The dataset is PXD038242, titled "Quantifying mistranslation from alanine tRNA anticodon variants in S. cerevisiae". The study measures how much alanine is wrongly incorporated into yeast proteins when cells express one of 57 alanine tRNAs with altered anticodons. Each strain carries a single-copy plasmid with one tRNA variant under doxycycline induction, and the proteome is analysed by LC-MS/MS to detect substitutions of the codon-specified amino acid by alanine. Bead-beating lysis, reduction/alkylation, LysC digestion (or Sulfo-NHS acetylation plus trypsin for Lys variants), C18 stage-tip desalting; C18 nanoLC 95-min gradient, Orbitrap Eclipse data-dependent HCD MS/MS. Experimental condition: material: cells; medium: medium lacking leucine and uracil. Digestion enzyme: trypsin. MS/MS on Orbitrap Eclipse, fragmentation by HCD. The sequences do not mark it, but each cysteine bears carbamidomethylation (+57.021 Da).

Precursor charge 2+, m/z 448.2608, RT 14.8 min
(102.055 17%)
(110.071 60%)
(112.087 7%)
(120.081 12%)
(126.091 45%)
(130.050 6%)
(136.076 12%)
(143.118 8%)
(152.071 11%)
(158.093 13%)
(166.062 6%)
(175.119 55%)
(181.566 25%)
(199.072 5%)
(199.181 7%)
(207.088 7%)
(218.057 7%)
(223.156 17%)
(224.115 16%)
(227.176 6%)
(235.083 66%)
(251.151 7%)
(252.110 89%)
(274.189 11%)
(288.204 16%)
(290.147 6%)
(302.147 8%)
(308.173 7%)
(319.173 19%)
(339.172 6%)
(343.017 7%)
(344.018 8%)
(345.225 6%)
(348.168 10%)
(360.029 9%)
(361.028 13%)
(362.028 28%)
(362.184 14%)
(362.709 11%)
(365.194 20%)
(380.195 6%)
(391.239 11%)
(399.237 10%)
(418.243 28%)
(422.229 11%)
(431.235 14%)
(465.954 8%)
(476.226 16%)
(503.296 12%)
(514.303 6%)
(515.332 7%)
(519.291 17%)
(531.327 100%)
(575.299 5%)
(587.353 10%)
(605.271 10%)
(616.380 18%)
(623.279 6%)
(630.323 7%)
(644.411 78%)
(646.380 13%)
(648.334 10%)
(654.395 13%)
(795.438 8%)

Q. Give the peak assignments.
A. 110.07 -> immonium H, 112.09 -> immonium R-NH3, 158.09 -> y1-NH3+, 175.12 -> y1+, 199.18 -> int. IL-CO, 223.16 -> int. HI-CO, 224.12 -> a2+, 227.18 -> int. IL, 235.08 -> b2-NH3+, 251.15 -> int. HI, 252.11 -> b2+, 302.15 -> y3-NH3+, 319.17 -> y3+, 348.17 -> b3-NH3+, 365.19 -> b3+, 391.24 -> y7++, 418.24 -> y4+, 514.30 -> y5-NH3+, 531.33 -> y5+, 644.41 -> y6+

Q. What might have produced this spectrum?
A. NHILVGSR - 0.99